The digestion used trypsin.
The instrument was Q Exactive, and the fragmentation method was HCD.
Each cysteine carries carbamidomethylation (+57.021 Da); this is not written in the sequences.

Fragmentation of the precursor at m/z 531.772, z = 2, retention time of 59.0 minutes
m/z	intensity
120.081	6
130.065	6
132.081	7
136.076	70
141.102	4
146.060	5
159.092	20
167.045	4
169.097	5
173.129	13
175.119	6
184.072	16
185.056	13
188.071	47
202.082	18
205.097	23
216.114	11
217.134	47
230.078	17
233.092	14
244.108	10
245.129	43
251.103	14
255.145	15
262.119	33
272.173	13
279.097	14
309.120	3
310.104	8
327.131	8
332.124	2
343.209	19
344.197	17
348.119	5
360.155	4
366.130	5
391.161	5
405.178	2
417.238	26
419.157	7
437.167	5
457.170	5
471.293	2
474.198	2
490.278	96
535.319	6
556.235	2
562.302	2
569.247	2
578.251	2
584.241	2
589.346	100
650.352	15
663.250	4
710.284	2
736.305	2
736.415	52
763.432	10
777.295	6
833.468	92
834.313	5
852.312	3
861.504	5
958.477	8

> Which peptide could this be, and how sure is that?
NDPFVFAPR [almost certain, 99%]

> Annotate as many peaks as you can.
120.08 [imm F], 141.10 [int(AP-CO)], 169.10 [int(AP)], 175.12 [y1], 202.08 [a2], 217.13 [int(PF-CO)], 230.08 [b2], 245.13 [int(PF)], 255.15 [y2-NH3], 272.17 [y2], 309.12 [b3-H2O], 310.10 [b3-NH3], 327.13 [b3], 343.21 [y3], 344.20 [int(PFV)], 360.16 [int(DPF)], 417.24 [y7^2], 457.17 [b4-NH3], 474.20 [b4], 490.28 [y4], 556.24 [b5-NH3], 562.30 [int(PFVFA)], 589.35 [y5], 736.42 [y6], 833.47 [y7]

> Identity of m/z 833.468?
The peak at m/z 833.468 is y7: the last 7 residues (PFVFAPR), charge 1+.

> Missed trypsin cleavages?
Count: 0.

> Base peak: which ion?
m/z 589.346 corresponds to y5, i.e. the last 5 residues (VFAPR), charge 1+.